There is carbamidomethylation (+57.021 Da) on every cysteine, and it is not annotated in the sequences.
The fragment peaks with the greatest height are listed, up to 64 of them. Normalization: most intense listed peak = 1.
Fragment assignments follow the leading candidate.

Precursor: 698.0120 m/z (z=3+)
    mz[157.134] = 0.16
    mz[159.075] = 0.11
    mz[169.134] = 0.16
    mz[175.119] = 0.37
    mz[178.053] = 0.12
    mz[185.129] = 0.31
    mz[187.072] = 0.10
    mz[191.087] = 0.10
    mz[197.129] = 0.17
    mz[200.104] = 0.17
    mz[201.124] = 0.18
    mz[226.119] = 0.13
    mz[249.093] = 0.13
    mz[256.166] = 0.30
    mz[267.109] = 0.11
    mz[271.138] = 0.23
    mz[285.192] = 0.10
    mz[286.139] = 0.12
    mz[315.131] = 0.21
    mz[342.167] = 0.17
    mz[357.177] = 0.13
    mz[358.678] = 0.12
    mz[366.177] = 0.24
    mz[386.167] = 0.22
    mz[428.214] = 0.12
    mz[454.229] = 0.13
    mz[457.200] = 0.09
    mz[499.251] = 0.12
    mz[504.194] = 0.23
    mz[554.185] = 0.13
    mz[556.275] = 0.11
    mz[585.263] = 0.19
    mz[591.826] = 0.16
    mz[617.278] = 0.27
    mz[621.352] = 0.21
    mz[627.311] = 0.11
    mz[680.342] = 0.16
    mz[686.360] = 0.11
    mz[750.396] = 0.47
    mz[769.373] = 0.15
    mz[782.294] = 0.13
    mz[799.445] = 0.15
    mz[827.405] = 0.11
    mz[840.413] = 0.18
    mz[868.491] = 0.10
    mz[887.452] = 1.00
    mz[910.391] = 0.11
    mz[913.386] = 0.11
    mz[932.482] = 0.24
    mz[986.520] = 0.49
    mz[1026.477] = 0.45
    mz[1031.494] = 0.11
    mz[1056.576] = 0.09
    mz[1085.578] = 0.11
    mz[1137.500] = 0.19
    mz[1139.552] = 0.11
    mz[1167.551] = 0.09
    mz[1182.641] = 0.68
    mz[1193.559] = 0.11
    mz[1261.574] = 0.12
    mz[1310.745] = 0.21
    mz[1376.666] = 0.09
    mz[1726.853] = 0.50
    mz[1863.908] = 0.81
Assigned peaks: 159.075 int. GE-CO | 169.134 int. PV-CO | 175.119 y1 | 187.072 int. GE | 197.129 int. PV | 201.124 a2 | 267.109 int. EH | 366.177 b3 | 591.826 y9^2 | 621.352 y4 | 750.396 y5 | 782.294 b7 | 887.452 y6 | 910.391 b8 | 986.520 y7 | 1085.578 y8 | 1182.641 y9 | 1310.745 y10 | 1726.853 y14 | 1863.908 y15
Matches: {"VEHGEDDKPVVHEFWLR": "99%"}
Modifications: none; Precursor error: -1.5 ppm; Bonds covered: 10 of 16; Source protein: Putative restriction endonuclease domain-containing protein (SRIMR7_21880, A0ABY3Z3B2); Position in protein: 148-164; Protein's organism: Streptomyces rimosus; Stretches of unproven order: V1-E2, G4-D7, F14-L16

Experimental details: Sample species: Streptomyces rimosus subsp. rimosus. Recorded for this sample: material: cells. Cleaved with trypsin. Instrument = Q Exactive HF. Where isotope peaks gave a fragment's charge, it was converted to its singly charged m/z.